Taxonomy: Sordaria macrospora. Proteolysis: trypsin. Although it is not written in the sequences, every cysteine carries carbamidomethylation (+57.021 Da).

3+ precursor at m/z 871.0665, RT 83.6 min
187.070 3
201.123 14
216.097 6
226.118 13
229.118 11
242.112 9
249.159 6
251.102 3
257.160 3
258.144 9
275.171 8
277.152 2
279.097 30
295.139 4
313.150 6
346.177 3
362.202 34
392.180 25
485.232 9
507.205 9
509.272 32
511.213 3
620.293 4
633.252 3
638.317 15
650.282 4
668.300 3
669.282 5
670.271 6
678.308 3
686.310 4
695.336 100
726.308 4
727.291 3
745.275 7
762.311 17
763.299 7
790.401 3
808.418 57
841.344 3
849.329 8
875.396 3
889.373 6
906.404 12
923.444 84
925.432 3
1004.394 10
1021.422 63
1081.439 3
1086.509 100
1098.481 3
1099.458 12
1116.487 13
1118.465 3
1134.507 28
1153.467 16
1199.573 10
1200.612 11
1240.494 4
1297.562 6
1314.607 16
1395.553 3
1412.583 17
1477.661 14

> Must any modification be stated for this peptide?
Modifications to report: none.

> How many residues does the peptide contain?
A total of 23 residues.

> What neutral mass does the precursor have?
2610.178 Da, i.e. (m/z − 1.00728) × 3.

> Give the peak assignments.
187.070 [internal GE] | 201.123 [internal DI-28] | 216.097 [internal QS] | 226.118 [internal PQ] | 229.118 [internal DI] | 242.112 [b3-18] | 249.159 [internal IY-28] | 251.102 [internal YD-28] | 257.160 [y2-18] | 258.144 [y2-17] | 275.171 [y2] | 277.152 [internal IY] | 279.097 [internal YD] | 295.139 [internal SPQ-18] | 313.150 [internal SPQ] | 362.202 [y3] | 392.180 [internal YDI] | 485.232 [b5] | 507.205 [internal DIYD] | 509.272 [y4] | 638.317 [y5] | 668.300 [b7-18] | 669.282 [b7-17] | 678.308 [y6-17] | 686.310 [b7] | 695.336 [y6] | 726.308 [b8-17] | 790.401 [y7-18] | 808.418 [y7] | 889.373 [b9-17] | 906.404 [b9] | 923.444 [y8] | 1004.394 [b10-17] | 1021.422 [b10] | 1086.509 [y9] | 1116.487 [b11-18] | 1134.507 [b11] | 1297.562 [b12] | 1314.607 [y11] | 1395.553 [b13-17] | 1412.583 [b13]

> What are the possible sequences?
- ATSPQSNGYDIYDLYDLGEFSQK	99%